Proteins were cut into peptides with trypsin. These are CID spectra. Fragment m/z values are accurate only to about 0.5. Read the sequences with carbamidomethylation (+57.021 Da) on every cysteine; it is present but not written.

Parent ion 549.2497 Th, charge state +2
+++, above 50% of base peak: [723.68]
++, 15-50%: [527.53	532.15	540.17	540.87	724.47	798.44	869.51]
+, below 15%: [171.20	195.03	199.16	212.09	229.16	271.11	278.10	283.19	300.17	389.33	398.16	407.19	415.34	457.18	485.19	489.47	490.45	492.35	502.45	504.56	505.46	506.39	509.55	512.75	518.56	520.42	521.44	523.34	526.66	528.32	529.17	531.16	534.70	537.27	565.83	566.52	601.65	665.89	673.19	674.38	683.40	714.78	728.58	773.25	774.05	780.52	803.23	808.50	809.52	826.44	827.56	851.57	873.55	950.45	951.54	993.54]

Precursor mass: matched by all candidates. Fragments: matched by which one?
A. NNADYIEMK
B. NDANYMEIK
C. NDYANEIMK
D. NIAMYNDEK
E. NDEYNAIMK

Candidate A. Matches (b and y ions) = 11 for A, 6 for B, 4 for C, 3 for D and 3 for E.

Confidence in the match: 99%
What each peak is:
mz,ion
407.19,y3 +EMK
520.42,y4 +I
683.40,y5 +Y
798.44,y6 +D
869.51,y7 +A
229.16,b2 +NN
300.17,b3 +A
415.34,b4 +D
951.54,b8
212.09,b2-NH3
283.19,b3-NH3
398.16,b4-NH3
540.17,parent-H2O²⁺